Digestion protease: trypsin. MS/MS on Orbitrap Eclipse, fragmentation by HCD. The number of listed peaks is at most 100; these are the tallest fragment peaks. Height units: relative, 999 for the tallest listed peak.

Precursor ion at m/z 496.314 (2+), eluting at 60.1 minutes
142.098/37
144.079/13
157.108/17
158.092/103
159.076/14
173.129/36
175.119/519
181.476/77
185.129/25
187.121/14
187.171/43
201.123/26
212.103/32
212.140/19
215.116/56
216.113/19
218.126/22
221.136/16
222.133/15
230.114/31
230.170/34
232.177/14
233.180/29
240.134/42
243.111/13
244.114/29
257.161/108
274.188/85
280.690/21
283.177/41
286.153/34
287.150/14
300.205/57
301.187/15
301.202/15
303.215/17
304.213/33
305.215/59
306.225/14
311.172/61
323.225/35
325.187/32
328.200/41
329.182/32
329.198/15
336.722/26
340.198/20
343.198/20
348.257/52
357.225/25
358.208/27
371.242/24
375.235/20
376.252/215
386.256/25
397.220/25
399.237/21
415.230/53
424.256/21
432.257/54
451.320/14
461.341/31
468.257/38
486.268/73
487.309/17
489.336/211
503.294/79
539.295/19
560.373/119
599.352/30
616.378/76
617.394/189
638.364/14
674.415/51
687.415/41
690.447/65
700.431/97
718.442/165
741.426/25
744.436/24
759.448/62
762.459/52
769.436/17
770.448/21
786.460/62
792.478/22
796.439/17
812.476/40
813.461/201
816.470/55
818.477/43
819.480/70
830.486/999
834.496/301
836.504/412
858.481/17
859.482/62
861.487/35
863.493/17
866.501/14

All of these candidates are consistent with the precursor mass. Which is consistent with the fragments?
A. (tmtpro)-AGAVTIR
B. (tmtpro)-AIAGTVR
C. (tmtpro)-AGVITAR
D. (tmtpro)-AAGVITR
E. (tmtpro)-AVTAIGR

Choice B ((tmtpro)-AIAGTVR). b and y ions matched to peaks: 3 for A, 11 for B, 3 for C, 3 for D and 3 for E.

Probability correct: 0.99
Fragment matches:
175.119,y1
376.252,b1
489.336,b2
617.394,b4
718.442,b5
560.373,b3
257.161,y2-NH3
158.092,y1-NH3
700.431,b5-H2O
274.188,y2
503.294,y5
616.378,y6
486.268,y5-NH3
690.447,a5
305.215,intact tag
432.257,y4
415.230,y4-NH3
348.257,a1
212.103,int(AGT-H2O)
329.182,int(AGTV)
461.341,a2
230.114,int(AGT)
599.352,y6-NH3
358.208,y3-NH3
357.225,y3-H2O
375.235,y3
343.198,int(IAGT)
487.309,precursor-H2O²⁺
157.108,y1-H2O